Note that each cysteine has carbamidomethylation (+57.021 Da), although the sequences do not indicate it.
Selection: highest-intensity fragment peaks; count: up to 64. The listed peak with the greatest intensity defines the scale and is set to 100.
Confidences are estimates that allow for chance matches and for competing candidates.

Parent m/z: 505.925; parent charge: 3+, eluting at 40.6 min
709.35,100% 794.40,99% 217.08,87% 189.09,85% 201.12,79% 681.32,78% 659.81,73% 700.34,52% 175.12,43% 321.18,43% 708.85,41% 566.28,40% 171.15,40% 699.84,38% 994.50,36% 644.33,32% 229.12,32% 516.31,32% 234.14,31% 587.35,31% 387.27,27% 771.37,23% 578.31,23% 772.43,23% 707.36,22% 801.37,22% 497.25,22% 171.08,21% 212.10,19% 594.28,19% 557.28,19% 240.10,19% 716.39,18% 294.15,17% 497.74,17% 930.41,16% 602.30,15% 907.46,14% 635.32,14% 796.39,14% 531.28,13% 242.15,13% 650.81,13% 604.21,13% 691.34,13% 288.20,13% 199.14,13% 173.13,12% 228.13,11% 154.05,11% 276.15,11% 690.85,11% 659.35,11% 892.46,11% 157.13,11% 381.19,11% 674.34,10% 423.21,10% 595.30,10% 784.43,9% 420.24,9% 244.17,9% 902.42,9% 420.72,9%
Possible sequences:
- VEGVHSLSEASVSSK (0.99)
Elemental formula: C63H106N18O25 | Theoretical neutral mass: 1514.7577 Da | Intensity explained: 31% | Stretches of unproven order: G3-V4, S6-S8, A10-S11, S14-K15
Peak annotations:
m/z 201.12: a2
m/z 700.34: y14-NH3++
m/z 321.18: y3
m/z 708.85: y14++
m/z 566.28: y11++
m/z 699.84: y14-H2O++
m/z 994.50: y10
m/z 644.33: y13++
m/z 229.12: b2
m/z 234.14: y2
m/z 578.31: y6
m/z 707.36: y7
m/z 557.28: y11-H2O++
m/z 294.15: int(GVH)
m/z 635.32: y13-H2O++
m/z 381.19: int(GVHS)
m/z 420.24: y4
Probable co-eluting peptide: VVDRDSEEAEVIR, charge 3, m/z 506.26; its peaks: y1 175.12, b2 199.14, y2 288.20, y3 387.27, y4 516.31, y5 587.35, y6 716.39, b7 801.37, b8 930.41

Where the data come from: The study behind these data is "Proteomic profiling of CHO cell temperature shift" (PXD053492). The sample comes from Cricetulus griseus. Recorded for this sample: strain: CHO-K1 (monoclonal antibody producing); material: cells; medium: SFM-II; treatment: 37 °C (no shift). Enzyme: trypsin. Run on Orbitrap Eclipse, fragmented with HCD.